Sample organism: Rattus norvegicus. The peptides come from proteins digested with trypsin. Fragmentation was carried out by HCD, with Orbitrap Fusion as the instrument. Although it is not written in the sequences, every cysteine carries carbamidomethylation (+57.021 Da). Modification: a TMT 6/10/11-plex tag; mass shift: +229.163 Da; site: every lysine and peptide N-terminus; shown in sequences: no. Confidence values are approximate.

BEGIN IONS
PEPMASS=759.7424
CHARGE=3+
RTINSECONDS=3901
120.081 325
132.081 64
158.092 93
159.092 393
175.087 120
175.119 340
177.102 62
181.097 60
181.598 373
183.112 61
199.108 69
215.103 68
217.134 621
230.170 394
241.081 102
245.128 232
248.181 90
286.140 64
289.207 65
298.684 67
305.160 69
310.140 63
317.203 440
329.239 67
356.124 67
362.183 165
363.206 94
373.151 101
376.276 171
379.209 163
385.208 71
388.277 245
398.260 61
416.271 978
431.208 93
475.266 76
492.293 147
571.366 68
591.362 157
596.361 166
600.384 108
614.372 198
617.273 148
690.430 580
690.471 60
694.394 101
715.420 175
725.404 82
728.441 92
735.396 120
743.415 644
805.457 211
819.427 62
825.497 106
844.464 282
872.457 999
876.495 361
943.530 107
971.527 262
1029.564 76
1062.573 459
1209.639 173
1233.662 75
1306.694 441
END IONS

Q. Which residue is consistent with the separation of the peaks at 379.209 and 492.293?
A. The separation is 113.084, consistent with leucine or isoleucine (L/I) at residue mass 113.084.

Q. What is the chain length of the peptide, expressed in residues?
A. Length: 18 residues.

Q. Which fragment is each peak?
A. 175.119 -> y1, 379.209 -> y3, 492.293 -> y4, 591.362 -> y5, 690.430 -> y6, 805.457 -> y7, 876.495 -> y8, 1062.573 -> y9, 1209.639 -> y10, 1306.694 -> y11, 317.203 -> b1, 416.271 -> b2, 614.372 -> b4, 743.415 -> b5, 872.457 -> b6, 971.527 -> b7, 158.092 -> y1-NH3, 305.160 -> y2-NH3, 362.183 -> y3-NH3, 475.266 -> y4-NH3, 398.260 -> b2-H2O, 596.361 -> b4-H2O, 725.404 -> b5-H2O, 289.207 -> a1, 388.277 -> a2, 715.420 -> a5, 844.464 -> a6, 943.530 -> a7, 181.097 -> int. PT-H2O, 199.108 -> int. PT, 215.103 -> int. DV, 217.134 -> int. PF-CO, 245.128 -> int. PF, 286.140 -> int. ADV, 373.151 -> int. WAD, 385.208 -> int. ADVV, 431.208 -> int. PFW, 617.273 -> int. PFWAD, 120.081 -> imm. F, 159.092 -> imm. W, 230.170 -> intact tag

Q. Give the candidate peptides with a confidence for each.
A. SVPTEEVPFWADVVLGFR (secure, 99%)

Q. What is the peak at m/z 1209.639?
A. The ion at m/z 1209.639 is y10, corresponding to the last 10 residues (FWADVVLGFR), charge 1+.

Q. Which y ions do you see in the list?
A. y1, y3, y4, y5, y6, y7, y8, y9, y10 and y11.

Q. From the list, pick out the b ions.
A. b1, b2, b4, b5, b6 and b7.